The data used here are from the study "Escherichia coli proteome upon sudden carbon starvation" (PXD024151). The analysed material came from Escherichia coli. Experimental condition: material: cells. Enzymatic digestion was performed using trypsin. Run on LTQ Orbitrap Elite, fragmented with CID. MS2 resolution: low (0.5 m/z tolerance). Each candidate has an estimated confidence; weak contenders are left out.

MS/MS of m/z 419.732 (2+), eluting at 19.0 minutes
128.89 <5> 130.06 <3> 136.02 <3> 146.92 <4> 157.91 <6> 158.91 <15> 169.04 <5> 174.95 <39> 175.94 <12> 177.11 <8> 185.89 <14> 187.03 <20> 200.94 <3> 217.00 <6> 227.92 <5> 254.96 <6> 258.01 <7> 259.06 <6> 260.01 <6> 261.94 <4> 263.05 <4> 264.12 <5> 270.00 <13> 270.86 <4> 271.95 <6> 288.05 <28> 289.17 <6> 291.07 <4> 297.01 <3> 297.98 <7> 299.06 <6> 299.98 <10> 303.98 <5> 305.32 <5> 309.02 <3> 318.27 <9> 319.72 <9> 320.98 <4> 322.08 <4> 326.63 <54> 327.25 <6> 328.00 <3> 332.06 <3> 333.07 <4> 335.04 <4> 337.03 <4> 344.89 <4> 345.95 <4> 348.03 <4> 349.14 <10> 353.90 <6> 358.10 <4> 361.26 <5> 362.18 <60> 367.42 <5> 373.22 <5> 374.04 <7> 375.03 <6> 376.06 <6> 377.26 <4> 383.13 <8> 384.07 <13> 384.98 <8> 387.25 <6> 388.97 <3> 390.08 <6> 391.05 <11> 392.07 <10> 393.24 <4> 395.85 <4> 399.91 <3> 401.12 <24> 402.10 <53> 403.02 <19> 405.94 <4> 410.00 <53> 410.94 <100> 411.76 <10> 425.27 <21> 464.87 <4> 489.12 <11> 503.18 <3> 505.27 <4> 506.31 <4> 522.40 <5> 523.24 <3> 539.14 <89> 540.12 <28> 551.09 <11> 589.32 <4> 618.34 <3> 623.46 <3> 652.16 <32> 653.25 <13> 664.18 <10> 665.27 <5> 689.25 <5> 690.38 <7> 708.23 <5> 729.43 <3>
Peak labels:
174.95,y1
288.05,y2
539.14,y4
652.16,y5
326.63,y5²⁺
362.18,y6²⁺
187.03,b2
299.98,b3
551.09,b5
664.18,b6
157.91,y1-NH3
158.91,a2
270.00,y2-H2O or y4²⁺
410.94,precursor-H2O²⁺
540.12,y4+i
653.25,y5+i
665.27,b6+i
Interpretation: DAINHIR, 99%
Modifications: none | Elemental formula: C35H59N13O11 | Calculated monoisotopic mass: 837.4457 Da | Intensity explained: 47% | Bond coverage: 5 of 6 | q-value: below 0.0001 | Protein's organism: Escherichia coli | Neutral mass: 837.449 Da | Order taken from the database: N4-H5